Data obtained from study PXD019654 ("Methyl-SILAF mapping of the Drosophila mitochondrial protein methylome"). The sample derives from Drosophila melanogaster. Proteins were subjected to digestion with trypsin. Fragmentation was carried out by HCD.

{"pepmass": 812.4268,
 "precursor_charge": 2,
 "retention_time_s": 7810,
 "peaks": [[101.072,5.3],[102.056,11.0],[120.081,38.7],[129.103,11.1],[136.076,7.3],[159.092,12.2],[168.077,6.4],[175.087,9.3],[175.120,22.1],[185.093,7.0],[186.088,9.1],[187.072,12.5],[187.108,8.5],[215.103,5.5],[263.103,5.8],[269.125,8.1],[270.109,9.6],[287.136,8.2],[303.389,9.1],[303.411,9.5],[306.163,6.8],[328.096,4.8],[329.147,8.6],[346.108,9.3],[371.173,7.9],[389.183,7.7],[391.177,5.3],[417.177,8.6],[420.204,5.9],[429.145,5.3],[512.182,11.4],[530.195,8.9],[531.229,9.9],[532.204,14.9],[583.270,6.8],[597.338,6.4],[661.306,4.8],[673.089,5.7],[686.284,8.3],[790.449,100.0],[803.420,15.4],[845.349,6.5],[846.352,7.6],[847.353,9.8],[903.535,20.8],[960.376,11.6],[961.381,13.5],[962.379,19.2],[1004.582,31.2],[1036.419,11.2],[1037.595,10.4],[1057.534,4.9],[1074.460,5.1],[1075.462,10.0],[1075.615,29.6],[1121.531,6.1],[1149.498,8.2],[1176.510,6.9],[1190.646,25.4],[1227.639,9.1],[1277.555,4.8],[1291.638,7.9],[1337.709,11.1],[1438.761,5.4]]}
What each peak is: 175.120 y1, 790.449 y6, 903.535 y7, 1004.582 y8, 1075.615 y9, 1190.646 y10, 1337.709 y11, 1438.761 y12, 186.088 b2, 287.136 b3, 168.077 b2-H2O, 269.125 b3-H2O, 270.109 b3-NH3, 417.177 b4-NH3, 532.204 b5-NH3, 101.072 a1, 803.420 p-H2O^2+, 187.072 internal-DA, 263.103 internal-FD, 102.056 Imm-E, 120.081 Imm-F, 136.076 Imm-Y
Rank 1: QGTFDATIPYLLER
Chance of being right: 0.99
Modified residues: none; Chemical formula: C74H114N18O23; Theoretical neutral mass: 1622.8304 Da; Precursor mass error: +5.3 ppm; Share of listed intensity explained: 54%; Measured neutral mass: 1622.839 Da; Cleavage: one end was not made by the enzyme; Residues whose order the peaks leave open: Q1-G2, P9-E13